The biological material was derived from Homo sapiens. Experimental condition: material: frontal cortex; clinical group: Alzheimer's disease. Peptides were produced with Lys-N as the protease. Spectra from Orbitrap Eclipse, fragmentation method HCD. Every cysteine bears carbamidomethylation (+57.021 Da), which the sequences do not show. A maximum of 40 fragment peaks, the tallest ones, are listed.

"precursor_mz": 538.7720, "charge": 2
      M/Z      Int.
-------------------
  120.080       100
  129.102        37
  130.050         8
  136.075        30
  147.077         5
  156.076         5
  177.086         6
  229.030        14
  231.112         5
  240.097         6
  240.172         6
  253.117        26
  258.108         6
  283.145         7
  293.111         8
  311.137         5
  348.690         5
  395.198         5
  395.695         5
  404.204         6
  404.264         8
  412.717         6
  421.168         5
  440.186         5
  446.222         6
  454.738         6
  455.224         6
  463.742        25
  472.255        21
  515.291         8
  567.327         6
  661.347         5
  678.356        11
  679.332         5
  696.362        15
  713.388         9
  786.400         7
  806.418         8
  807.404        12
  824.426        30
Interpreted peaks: 120.080: immonium F, 136.075: immonium Y, 240.097: int. EQ-H2O, 240.172: b2-NH3, 253.117: y2, 258.108: int. EQ, 283.145: int. FY-CO, 293.111: int. YE, 311.137: int. FY, 348.690: b5++, 404.204: b6-NH3++, 404.264: b3, 412.717: b6++, 421.168: int. YEQ, 567.327: b4, 678.356: b5-H2O, 696.362: b5, 806.418: b6-H2O, 807.404: b6-NH3, 824.426: b6
Peptide: KKFYEQFS
Confidence: 98%
Modified residues: none
Elemental formula: C52H73N11O14
Theoretical neutral mass: 1075.5338 Da
Mass error: -4.1 ppm
Explained intensity: 62%
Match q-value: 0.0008
Stretches of unproven order: K1-F3, F7-S8